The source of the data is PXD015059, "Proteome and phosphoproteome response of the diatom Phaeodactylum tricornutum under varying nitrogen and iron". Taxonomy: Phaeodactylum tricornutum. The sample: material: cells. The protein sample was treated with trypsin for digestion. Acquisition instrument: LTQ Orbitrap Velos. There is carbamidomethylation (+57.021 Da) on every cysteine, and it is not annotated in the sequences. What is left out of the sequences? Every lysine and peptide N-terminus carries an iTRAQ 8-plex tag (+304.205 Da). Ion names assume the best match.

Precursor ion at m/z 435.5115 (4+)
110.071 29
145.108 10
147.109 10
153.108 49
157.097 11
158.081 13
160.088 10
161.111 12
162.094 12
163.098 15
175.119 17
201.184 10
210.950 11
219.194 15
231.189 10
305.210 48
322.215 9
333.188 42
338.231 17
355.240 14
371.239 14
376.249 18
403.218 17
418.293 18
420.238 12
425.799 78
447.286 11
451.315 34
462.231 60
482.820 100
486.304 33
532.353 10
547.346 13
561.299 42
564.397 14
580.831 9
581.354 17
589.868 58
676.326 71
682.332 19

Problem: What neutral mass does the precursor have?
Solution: The neutral mass is 1738.017 Da, from (m/z − 1.00728) × 4.

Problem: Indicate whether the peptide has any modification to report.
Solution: No modifications to list.

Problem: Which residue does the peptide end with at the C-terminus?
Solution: Arginine, written R.

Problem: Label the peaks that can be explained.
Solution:
  175.119 y1
  333.188 y3
  462.231 y4
  561.299 y5
  676.326 y6
  418.293 b1
  425.799 b2(2+)
  482.820 b3(2+)
  532.353 b4(2+)
  589.868 b5(2+)
  581.354 b5-NH3(2+)
  547.346 int. KN
  305.210 cleaved tag

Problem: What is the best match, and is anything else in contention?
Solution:
#1 IKNVDVEGTR [99%]